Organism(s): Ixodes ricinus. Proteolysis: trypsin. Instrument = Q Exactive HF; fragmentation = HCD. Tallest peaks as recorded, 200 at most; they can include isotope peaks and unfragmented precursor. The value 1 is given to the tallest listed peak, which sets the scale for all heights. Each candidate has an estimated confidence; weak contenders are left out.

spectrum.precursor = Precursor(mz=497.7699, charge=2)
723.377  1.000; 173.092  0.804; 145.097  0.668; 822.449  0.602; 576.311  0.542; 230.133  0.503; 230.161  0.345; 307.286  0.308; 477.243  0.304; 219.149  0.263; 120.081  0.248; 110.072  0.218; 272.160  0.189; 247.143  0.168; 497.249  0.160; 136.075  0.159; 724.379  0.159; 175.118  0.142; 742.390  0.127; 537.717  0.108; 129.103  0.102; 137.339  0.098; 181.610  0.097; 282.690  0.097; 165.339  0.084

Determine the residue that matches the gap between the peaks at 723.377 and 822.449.
Between the peaks lies a gap of 99.072, matching valine (V), for which the residue mass is 99.068.

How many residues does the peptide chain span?
It has 9 residues.

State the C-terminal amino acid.
Residue: arginine (R).

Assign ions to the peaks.
mz,ion
175.118,y1
477.243,y4
576.311,y5
723.377,y6
822.449,y7
173.092,b2
272.160,b3
145.097,a2
219.149,VF-CO internal
247.143,VF internal
120.081,F immonium
724.379,y6+i

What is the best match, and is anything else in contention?
1. TAVFVNTSR | 0.99

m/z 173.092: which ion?
The peak at m/z 173.092 is the ion b2, which here means the first 2 residues (TA), charge 1+.

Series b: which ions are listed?
b2 and b3.